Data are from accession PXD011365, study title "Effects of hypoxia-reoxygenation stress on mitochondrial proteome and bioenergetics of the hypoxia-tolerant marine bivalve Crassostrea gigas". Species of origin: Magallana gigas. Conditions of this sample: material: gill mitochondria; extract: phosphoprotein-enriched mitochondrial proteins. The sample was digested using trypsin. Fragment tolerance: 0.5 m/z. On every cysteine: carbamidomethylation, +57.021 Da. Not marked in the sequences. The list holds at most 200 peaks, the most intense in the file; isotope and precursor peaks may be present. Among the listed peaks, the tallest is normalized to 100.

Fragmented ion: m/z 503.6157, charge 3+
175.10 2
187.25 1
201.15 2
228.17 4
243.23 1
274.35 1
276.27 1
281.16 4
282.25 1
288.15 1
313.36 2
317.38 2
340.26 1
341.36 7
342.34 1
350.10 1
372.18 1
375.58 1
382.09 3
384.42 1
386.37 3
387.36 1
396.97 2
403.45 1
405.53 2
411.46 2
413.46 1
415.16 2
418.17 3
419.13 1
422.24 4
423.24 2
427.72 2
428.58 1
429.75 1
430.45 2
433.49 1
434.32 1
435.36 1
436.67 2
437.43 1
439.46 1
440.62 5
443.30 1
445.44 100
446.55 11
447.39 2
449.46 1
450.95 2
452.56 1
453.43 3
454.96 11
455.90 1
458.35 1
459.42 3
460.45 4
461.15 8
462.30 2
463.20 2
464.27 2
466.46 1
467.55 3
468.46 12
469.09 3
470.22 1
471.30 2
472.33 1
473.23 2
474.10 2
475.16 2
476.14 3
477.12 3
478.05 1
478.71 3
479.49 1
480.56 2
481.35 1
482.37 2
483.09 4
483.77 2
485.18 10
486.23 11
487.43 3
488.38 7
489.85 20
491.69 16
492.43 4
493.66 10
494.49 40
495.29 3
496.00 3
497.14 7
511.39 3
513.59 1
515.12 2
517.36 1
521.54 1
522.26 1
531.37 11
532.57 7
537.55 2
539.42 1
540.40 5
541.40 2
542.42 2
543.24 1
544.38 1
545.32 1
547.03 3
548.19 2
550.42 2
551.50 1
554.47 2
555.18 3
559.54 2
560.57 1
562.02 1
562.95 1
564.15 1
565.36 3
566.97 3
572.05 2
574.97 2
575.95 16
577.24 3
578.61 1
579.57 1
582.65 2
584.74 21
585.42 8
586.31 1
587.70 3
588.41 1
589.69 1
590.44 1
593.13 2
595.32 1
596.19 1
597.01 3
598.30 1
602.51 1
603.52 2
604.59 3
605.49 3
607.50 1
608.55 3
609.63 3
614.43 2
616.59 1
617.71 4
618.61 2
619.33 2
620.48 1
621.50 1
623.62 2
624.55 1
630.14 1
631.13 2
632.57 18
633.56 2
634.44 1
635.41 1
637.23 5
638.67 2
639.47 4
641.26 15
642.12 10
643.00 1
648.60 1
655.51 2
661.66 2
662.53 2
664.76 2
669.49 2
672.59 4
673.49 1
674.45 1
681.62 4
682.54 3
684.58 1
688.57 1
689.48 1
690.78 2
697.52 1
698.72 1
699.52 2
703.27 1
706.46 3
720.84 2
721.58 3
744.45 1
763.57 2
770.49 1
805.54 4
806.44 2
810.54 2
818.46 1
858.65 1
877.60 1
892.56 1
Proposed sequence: GAVIFGHQPATIAAR
Est. probability: 0.99
Precursor mass error: -0.4 ppm | Explained intensity: 29% | Backbone bonds with an ion: 5 of 14 | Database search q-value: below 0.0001 | Order taken from the database: G1-V3, G6-A10, I12-R15
Fragment ions: y4 at 430.45, b9-H2O++ at 445.44, b5 at 488.38, b10++ at 489.85, y5 at 531.37, y11-H2O++ at 575.95, y11++ at 584.74, b13++ or y12-H2O++ at 632.57, y12++ at 641.26